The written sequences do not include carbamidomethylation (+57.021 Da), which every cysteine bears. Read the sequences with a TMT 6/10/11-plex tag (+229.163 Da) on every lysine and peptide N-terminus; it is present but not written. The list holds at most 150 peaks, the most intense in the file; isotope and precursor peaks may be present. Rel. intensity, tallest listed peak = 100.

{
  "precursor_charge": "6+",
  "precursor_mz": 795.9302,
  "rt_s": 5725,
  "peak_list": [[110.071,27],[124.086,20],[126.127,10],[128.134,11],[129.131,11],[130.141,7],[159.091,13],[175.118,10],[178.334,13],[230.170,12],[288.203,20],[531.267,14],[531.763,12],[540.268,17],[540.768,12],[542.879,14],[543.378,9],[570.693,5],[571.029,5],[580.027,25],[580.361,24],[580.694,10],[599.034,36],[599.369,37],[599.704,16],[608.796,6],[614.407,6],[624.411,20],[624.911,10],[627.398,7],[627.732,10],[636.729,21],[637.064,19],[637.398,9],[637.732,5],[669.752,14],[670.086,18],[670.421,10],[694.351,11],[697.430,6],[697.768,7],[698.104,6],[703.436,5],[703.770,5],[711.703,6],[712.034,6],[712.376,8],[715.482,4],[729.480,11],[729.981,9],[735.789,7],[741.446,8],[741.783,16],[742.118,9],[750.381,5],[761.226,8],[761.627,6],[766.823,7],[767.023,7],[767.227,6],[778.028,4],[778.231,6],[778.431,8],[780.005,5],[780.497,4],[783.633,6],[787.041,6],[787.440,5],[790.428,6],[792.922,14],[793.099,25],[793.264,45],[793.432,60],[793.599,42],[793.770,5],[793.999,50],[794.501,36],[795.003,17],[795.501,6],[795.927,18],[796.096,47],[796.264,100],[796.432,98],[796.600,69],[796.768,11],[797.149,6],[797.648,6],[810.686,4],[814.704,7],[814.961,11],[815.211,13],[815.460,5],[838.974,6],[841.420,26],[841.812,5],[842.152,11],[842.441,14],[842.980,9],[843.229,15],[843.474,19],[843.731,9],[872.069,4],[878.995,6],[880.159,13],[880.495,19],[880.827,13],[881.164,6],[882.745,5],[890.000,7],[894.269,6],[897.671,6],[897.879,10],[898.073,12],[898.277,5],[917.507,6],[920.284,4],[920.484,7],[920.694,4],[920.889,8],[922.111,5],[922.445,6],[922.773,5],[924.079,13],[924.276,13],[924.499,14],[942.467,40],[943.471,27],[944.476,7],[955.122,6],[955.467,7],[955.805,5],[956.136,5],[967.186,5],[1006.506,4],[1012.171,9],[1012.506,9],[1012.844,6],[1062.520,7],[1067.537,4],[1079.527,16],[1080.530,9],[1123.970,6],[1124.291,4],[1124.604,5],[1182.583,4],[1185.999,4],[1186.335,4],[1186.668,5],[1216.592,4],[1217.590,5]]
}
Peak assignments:
175.118 → y1
288.203 → y2
694.351 → y5
841.420 → y6
942.467 → y7
1079.527 → y8
540.268 → y8^2
1216.592 → y9
608.796 → y9^2
711.703 → y14^3
922.111 → y19^3
614.407 → b4
542.879 → b6^2
624.411 → b7^2
729.480 → b9^2
793.999 → b10^2
669.752 → b14^3
703.436 → b15^3
741.446 → b16^3
841.812 → b18^3
880.159 → b19^3
531.267 → y8-H2O^2
792.922 → p-H2O^6
793.099 → p-NH3^6
795.927 → p^6
110.071 → immonium H
159.091 → immonium W
230.170 → intact tag
126.127 → reporter ion
128.134 → reporter ion
129.131 → reporter ion
130.141 → reporter ion
540.768 → y8^2 M+1
543.378 → b6^2 M+1
624.911 → b7^2 M+1
670.086 → b14^3 M+1
670.421 → b14^3 M+2
703.770 → b15^3 M+1
712.034 → y14^3 M+1
729.981 → b9^2 M+1
741.783 → b16^3 M+1
742.118 → b16^3 M+2
793.264 → p-NH3^6 M+1
793.432 → p-NH3^6 M+2
793.599 → p-NH3^6 M+3
794.501 → b10^2 M+1
795.003 → b10^2 M+2
795.501 → b10^2 M+3
796.096 → p^6 M+1
796.264 → p^6 M+2
796.432 → p^6 M+3
842.152 → b18^3 M+1
880.495 → b19^3 M+1
880.827 → b19^3 M+2
881.164 → b19^3 M+3
922.445 → y19^3 M+1
922.773 → y19^3 M+2
943.471 → y7 M+1
944.476 → y7 M+2
1080.530 → y8 M+1
1217.590 → y9 M+1
Leading candidate: GILTLKYPIEHGIITNWDDMEKIWHHTFYNELR - 0.99
Molecular formula: C214[13C]12H340N51[15N]3O57S; Calculated monoisotopic mass: 4769.5401 Da; Error: -0.5 ppm; Backbone bonds with an ion: 17 of 32; Precursor neutral mass: 4769.538 Da; Residues the ladder does not order: G1-T4, L5-K6, P8-I9, H11-I14, W17-D18, M20-W24, Y29-E31

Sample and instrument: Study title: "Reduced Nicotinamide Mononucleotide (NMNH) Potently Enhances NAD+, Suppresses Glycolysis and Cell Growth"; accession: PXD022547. Species of origin: Homo sapiens. Proteolytic enzyme: trypsin. Tandem mass spectra were obtained on Orbitrap Fusion Lumos by means of HCD fragmentation.